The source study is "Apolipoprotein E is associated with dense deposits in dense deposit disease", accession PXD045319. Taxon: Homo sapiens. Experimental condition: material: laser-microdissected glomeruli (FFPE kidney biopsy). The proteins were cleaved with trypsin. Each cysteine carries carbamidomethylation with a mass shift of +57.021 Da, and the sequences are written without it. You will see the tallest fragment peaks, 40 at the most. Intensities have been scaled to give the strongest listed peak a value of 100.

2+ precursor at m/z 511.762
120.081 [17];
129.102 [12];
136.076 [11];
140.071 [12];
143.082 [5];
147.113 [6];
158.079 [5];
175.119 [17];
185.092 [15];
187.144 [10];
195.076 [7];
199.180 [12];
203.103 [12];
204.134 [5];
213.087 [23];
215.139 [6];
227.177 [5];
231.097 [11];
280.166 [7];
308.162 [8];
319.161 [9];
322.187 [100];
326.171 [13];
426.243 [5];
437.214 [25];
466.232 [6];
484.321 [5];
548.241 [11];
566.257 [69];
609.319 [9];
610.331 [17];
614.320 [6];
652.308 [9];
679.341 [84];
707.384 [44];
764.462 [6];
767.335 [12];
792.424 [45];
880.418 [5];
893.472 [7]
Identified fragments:
  175.119 y(1) +R
  322.187 y(2) +F
  437.214 y(3) +D
  566.257 y(4) +Q[Deamidated]
  679.341 y(5) +L
  792.424 y(6) +L
  893.472 y(7) +T
  231.097 b(2) +ET
  548.241 y(4)-H2O
  213.087 b(2)-H2O
  326.171 b(3)-H2O
  203.103 a(2)
  187.144 internal TL-CO
  199.180 internal LL-CO
  215.139 internal TL
  227.177 internal LL
  120.081 imm. F
Match: ETLLQ[Deamidated]DFR (confidence 99%)
Mods: deamidation on Q5
Chemical formula: C45H71N11O16
Monoisotopic mass: 1021.5080 Da
Share of listed intensity explained: 67%
Bond coverage: 7 of 7
Protein: Protein AMBP (AMBP, P02760)
Protein positions: 159-166
Organism: Homo sapiens
Residues whose order the peaks leave open: none